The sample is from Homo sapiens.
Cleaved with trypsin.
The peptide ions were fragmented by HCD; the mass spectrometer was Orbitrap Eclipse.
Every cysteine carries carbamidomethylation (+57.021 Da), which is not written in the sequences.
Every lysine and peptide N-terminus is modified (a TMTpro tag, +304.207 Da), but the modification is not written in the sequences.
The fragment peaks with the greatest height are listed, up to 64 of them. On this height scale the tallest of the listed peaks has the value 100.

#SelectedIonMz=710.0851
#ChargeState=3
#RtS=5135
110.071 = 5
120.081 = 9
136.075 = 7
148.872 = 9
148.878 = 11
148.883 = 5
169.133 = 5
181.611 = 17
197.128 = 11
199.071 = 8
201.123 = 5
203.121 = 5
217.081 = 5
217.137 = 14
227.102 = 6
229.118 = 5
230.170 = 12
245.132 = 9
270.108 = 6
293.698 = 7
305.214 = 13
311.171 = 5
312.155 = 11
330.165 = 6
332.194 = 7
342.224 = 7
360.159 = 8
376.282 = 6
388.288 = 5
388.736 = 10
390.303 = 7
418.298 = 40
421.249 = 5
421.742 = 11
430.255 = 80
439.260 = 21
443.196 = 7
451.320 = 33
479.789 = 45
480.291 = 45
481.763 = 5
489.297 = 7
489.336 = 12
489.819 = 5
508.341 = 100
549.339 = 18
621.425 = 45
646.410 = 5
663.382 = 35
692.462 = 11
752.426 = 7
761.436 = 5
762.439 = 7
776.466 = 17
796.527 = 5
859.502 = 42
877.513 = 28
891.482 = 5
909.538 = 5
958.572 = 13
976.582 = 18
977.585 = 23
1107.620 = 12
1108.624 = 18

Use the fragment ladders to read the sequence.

The precursor ion (m/z 710.0851, charge 3+) has a neutral mass of 2127.233 Da.

Series: y; read from: C-terminus; start: water plus a proton (19.018):
y1 451.320: +432.302 = K(+304.21)
y2 508.341: +57.021 = G
y3 621.425: +113.084 = L/I
y4 692.462: +71.037 = A
What remains between the final y ion and the whole peptide (MH+)? 1435.78 = residues not identified by this step

Take a proton (1.007) as the start and read the b series from the N-terminus:
b1 418.298: +417.291 = L/I with the terminal +304.21
b2 549.339: +131.041 = M
b3 663.382: +114.043 = N
b4 776.466: +113.084 = L/I
b5 877.513: +101.047 = T
b6 976.582: +99.069 = V
b7 1107.620: +131.038 = M

b 1107.620 plus y 692.462 differs from the neutral mass plus two protons by 329.17 = residues not identified by this step

From these steps alone: LMNLTVM<329.17>ALGK. Mass does not tell L from I, so L stands for either.

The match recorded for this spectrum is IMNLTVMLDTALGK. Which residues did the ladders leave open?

329.17 = LDT (calculated 329.159)
Whole peptide: calculated 2127.229 Da, measured 2127.233.

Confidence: firm, 99%
Assigned peaks: DT-H2O internal (199.071), TV internal (201.123), DT internal (217.081), ML-CO internal (217.137), LD internal (229.118), ML internal (245.132), cleaved tag (305.214), LDT-H2O internal (312.155), LDT internal (330.165), MLD internal (360.159), a1 (390.303), b1 (418.298), y1 (451.320), y2 (508.341), b2 (549.339), y3 (621.425), b3 (663.382), y4 (692.462), b4 (776.466), b5-H2O (859.502), b5 (877.513), b6-H2O (958.572), b6 (976.582), b7 (1107.620)